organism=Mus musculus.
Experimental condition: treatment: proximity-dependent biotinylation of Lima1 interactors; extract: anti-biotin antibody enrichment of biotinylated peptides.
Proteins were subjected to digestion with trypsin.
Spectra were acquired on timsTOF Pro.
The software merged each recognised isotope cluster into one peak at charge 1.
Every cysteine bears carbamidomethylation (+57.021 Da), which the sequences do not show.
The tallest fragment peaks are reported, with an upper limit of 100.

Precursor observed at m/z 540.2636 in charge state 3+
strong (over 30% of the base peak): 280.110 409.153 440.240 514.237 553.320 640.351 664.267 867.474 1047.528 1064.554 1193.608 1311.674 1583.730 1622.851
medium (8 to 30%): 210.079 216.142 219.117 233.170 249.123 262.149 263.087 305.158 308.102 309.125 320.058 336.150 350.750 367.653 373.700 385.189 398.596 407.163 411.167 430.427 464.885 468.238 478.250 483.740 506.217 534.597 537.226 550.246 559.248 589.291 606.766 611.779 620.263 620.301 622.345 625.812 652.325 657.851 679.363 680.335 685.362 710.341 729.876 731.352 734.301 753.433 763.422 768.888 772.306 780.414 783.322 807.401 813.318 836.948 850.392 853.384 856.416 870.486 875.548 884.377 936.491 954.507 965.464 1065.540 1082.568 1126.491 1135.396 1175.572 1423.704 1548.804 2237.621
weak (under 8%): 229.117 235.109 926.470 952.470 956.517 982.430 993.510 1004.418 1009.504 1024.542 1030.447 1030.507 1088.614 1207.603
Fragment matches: 280.11 -> a2, 308.10 -> b2, 409.15 -> b3, 440.24 -> y3, 553.32 -> y4, 622.35 -> y5-H2O, 640.35 -> y5, 729.88 -> y12 2+, 753.43 -> y6, 867.47 -> y7, 936.49 -> y8-H2O, 954.51 -> y8, 1064.55 -> y9-H2O, 1065.54 -> y9-NH3, 1082.57 -> y9, 1193.61 -> y10-NH3, 1311.67 -> y11
Candidates:
* CFTQQSNLSIHQR, 0.99
Elemental formula: C67H107N23O22S
Monoisotopic mass: 1617.7682 Da
Observed mass: 1617.769 Da
Residues whose order the peaks leave open: H11-R13